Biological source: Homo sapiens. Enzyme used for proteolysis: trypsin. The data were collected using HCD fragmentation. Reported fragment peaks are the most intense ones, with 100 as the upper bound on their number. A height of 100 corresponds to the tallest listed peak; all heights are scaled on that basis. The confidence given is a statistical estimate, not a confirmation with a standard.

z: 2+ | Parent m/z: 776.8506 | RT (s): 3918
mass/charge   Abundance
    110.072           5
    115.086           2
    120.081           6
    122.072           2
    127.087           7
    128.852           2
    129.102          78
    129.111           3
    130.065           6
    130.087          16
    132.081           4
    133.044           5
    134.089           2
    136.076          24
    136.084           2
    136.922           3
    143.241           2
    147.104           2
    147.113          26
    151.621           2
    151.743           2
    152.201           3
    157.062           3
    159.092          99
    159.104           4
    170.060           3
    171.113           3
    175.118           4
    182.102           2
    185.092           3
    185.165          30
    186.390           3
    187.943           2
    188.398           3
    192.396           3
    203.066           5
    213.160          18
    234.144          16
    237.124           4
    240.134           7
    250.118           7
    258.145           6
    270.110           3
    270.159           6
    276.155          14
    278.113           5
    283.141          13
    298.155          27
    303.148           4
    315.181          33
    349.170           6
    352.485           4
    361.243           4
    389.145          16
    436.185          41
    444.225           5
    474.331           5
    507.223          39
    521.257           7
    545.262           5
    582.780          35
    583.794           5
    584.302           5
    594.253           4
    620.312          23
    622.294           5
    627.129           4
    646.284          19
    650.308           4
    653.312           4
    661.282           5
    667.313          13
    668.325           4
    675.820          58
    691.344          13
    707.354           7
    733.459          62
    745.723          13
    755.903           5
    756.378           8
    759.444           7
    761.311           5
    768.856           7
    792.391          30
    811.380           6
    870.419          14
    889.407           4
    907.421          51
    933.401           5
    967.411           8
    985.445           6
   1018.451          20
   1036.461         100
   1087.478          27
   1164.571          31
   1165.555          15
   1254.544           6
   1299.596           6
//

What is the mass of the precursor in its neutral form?
Subtract 1.00728 from the m/z and multiply the result by 2: 1551.687 Da.

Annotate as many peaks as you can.
y(1) +K	147.113
y(2) +E	276.155
y(3) +C[Carbamidomethyl]	436.185
y(4) +A	507.223
y(5) +L	620.312
y(6) +A	691.344
y(7) +T	792.391
y(8) +D	907.421
y(9) +E	1036.461
y(10) +K	1164.571
y(10)^2	582.780
y(11)^2 +W	675.820
b(2) +SD	203.066
b(3) +W	389.145
b(5) +KE	646.284
b(6) +D	761.311
b(8) +TA	933.401
y(1)-H2O	129.102
y(1)-NH3	130.087
y(2)-H2O	258.145
y(8)-H2O	889.407
y(9)-H2O	1018.451
y(11)-NH3^2	667.313
int. WK	315.181
int. WKE	444.225
immonium C(cam)	133.044
immonium W	159.092

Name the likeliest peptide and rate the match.
SDWKEDTALAC[Carbamidomethyl]EK (confident, 99%)

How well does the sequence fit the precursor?
m/z (calc) = 776.8510; error = -0.6 ppm.

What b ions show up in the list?
b2, b3, b5, b6 and b8.

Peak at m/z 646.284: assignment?
The peak at m/z 646.284 comes from b(5), that is, the first 5 residues (SDWKE), charge 1+.

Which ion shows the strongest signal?
m/z: 1036.461 | Ion: y(9) | Description: the last 9 residues (EDTALACEK), charge 1+